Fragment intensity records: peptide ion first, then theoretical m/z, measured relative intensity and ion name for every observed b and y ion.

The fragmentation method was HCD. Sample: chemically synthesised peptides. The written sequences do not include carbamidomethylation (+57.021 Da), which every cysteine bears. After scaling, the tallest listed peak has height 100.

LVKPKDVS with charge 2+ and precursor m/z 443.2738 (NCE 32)
```
m/z=106.050; height=7; ion=y1
m/z=205.118; height=4; ion=y2
m/z=213.160; height=23; ion=b2
m/z=337.198; height=19; ion=y6^2
m/z=341.218; height=4; ion=b6^2
m/z=386.732; height=8; ion=y7^2
m/z=390.753; height=6; ion=b7^2
m/z=448.240; height=13; ion=y4
m/z=545.293; height=93; ion=y5
m/z=673.388; height=100; ion=y6
m/z=681.429; height=9; ion=b6
m/z=772.456; height=16; ion=y7
m/z=780.498; height=4; ion=b7
```

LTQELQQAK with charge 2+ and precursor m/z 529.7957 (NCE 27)
```
m/z=147.113; height=11; ion=y1
m/z=215.139; height=46; ion=b2
m/z=218.150; height=13; ion=y2
m/z=294.179; height=4; ion=y5^2
m/z=343.198; height=5; ion=b3
m/z=346.208; height=19; ion=y3
m/z=422.730; height=38; ion=y7^2
m/z=472.240; height=13; ion=b4
m/z=473.254; height=43; ion=y8^2
m/z=474.267; height=30; ion=y4
m/z=585.324; height=4; ion=b5
m/z=587.351; height=40; ion=y5
m/z=713.383; height=2; ion=b6
m/z=716.394; height=79; ion=y6
m/z=841.441; height=2; ion=b7
m/z=844.452; height=100; ion=y7
m/z=912.479; height=2; ion=b8
m/z=945.500; height=35; ion=y8
```

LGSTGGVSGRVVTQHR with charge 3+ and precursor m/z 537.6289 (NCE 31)
```
m/z=171.113; height=17; ion=b2
m/z=175.119; height=7; ion=y1
m/z=258.145; height=5; ion=b3
m/z=476.775; height=3; ion=y8^2
m/z=520.291; height=14; ion=y9^2
m/z=541.284; height=3; ion=y4
m/z=569.826; height=4; ion=y10^2
m/z=598.336; height=20; ion=y11^2
m/z=626.847; height=72; ion=y12^2
m/z=677.371; height=35; ion=y13^2
m/z=720.887; height=50; ion=y14^2
m/z=749.398; height=100; ion=y15^2
```

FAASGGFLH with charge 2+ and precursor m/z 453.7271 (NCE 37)
```
m/z=156.077; height=100; ion=y1
m/z=219.113; height=30; ion=b2
m/z=269.161; height=22; ion=y2
m/z=290.150; height=3; ion=b3
m/z=380.193; height=2; ion=y8^2
m/z=416.229; height=4; ion=y3
m/z=473.251; height=3; ion=y4
m/z=491.225; height=2; ion=b6
m/z=530.272; height=8; ion=y5
m/z=617.304; height=10; ion=y6
m/z=688.341; height=9; ion=y7
m/z=759.378; height=5; ion=y8
```

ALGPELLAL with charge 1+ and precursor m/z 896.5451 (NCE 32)
```
m/z=132.102; height=1; ion=y1
m/z=185.128; height=6; ion=b2
m/z=203.139; height=4; ion=y2
m/z=242.150; height=5; ion=b3
m/z=316.223; height=1; ion=y3
m/z=339.203; height=3; ion=b4
m/z=429.307; height=3; ion=y4
m/z=468.245; height=61; ion=b5
m/z=581.329; height=100; ion=b6
m/z=655.403; height=10; ion=y6
m/z=694.413; height=31; ion=b7
m/z=712.424; height=4; ion=y7
m/z=765.451; height=12; ion=b8
```

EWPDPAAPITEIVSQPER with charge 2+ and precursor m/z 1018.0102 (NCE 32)
```
m/z=175.119; height=7; ion=y1
m/z=316.129; height=10; ion=b2
m/z=401.214; height=12; ion=y3
m/z=413.182; height=1; ion=b3
m/z=529.273; height=3; ion=y4
m/z=616.305; height=10; ion=y5
m/z=634.846; height=7; ion=y11^2
m/z=670.364; height=3; ion=y12^2
m/z=696.299; height=1; ion=b6
m/z=715.373; height=8; ion=y6
m/z=754.409; height=21; ion=y14^2
m/z=767.336; height=6; ion=b7
m/z=828.457; height=7; ion=y7
m/z=860.449; height=8; ion=y16^2
m/z=953.489; height=3; ion=y17^2
m/z=957.500; height=5; ion=y8
m/z=977.473; height=1; ion=b9
m/z=1058.548; height=12; ion=y9
m/z=1171.632; height=4; ion=y10
m/z=1268.684; height=100; ion=y11
m/z=1339.722; height=19; ion=y12
m/z=1410.759; height=6; ion=y13
m/z=1507.812; height=29; ion=y14
m/z=1622.838; height=3; ion=y15
m/z=1719.891; height=7; ion=y16
```

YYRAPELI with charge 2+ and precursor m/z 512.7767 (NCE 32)
```
m/z=132.102; height=26; ion=y1
m/z=245.186; height=10; ion=y2
m/z=326.166; height=5; ion=b5^2
m/z=327.134; height=2; ion=b2
m/z=390.687; height=6; ion=b6^2
m/z=447.229; height=2; ion=b7^2
m/z=483.235; height=6; ion=b3
m/z=554.272; height=7; ion=b4
m/z=651.325; height=1; ion=b5
m/z=698.420; height=8; ion=y6
m/z=780.367; height=100; ion=b6
m/z=861.483; height=4; ion=y7
m/z=893.452; height=33; ion=b7
```

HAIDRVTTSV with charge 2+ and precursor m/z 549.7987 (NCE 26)
```
m/z=118.086; height=6; ion=y1
m/z=205.118; height=10; ion=y2
m/z=209.103; height=69; ion=b2
m/z=306.166; height=5; ion=y3
m/z=322.187; height=9; ion=b3
m/z=346.696; height=3; ion=b6^2
m/z=397.219; height=11; ion=b7^2
m/z=407.214; height=2; ion=y4
m/z=437.214; height=6; ion=b4
m/z=447.743; height=20; ion=b8^2
m/z=491.259; height=34; ion=b9^2
m/z=593.315; height=3; ion=b5
m/z=662.383; height=8; ion=y6
m/z=692.384; height=4; ion=b6
m/z=777.410; height=21; ion=y7
m/z=793.432; height=7; ion=b7
m/z=890.494; height=100; ion=y8
m/z=894.479; height=6; ion=b8
m/z=961.531; height=80; ion=y9
```

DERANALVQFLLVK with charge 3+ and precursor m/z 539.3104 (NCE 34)
```
m/z=147.113; height=15; ion=y1
m/z=246.181; height=18; ion=y2
m/z=293.633; height=6; ion=b5^2
m/z=329.151; height=23; ion=b6^2
m/z=359.265; height=18; ion=y3
m/z=374.242; height=12; ion=y6^2
m/z=385.693; height=6; ion=b7^2
m/z=401.178; height=2; ion=b3
m/z=423.776; height=4; ion=y7^2
m/z=435.227; height=3; ion=b8^2
m/z=472.349; height=12; ion=y4
m/z=499.257; height=2; ion=b9^2
m/z=572.791; height=3; ion=b10^2
m/z=586.258; height=16; ion=b5
m/z=619.418; height=30; ion=y5
m/z=657.295; height=100; ion=b6
m/z=747.476; height=44; ion=y6
m/z=770.379; height=62; ion=b7
m/z=846.545; height=30; ion=y7
m/z=869.448; height=10; ion=b8
m/z=959.629; height=1; ion=y8
m/z=997.506; height=3; ion=b9
```

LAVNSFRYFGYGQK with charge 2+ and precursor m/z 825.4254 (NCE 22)
```
m/z=147.113; height=55; ion=y1
m/z=185.128; height=33; ion=b2
m/z=275.171; height=22; ion=y2
m/z=284.197; height=24; ion=b3
m/z=332.193; height=65; ion=y3
m/z=495.256; height=36; ion=y4
m/z=552.278; height=73; ion=y5
m/z=683.831; height=32; ion=y11^2
m/z=699.346; height=36; ion=y6
m/z=733.365; height=100; ion=y12^2
m/z=752.373; height=48; ion=b13^2
m/z=768.883; height=39; ion=y13^2
m/z=862.409; height=21; ion=y7
m/z=951.505; height=27; ion=b8
m/z=1098.573; height=74; ion=b9
m/z=1155.595; height=47; ion=b10
m/z=1165.579; height=21; ion=y9
m/z=1252.611; height=22; ion=y10
m/z=1318.658; height=93; ion=b11
m/z=1366.654; height=29; ion=y11
m/z=1375.679; height=25; ion=b12
m/z=1503.738; height=65; ion=b13
```

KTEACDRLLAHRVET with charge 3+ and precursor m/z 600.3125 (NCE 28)
```
m/z=120.066; height=2; ion=y1
m/z=230.150; height=3; ion=b2
m/z=359.193; height=1; ion=b3
m/z=431.198; height=2; ion=b7^2
m/z=544.282; height=2; ion=b9^2
m/z=547.825; height=9; ion=y9^2
m/z=605.339; height=1; ion=y10^2
m/z=641.337; height=2; ion=y5
m/z=685.354; height=6; ion=y11^2
m/z=705.287; height=1; ion=b6
m/z=712.374; height=4; ion=y6
m/z=720.872; height=17; ion=y12^2
m/z=785.394; height=48; ion=y13^2
m/z=835.918; height=100; ion=y14^2
m/z=840.436; height=1; ion=b14^2
m/z=938.542; height=1; ion=y8
```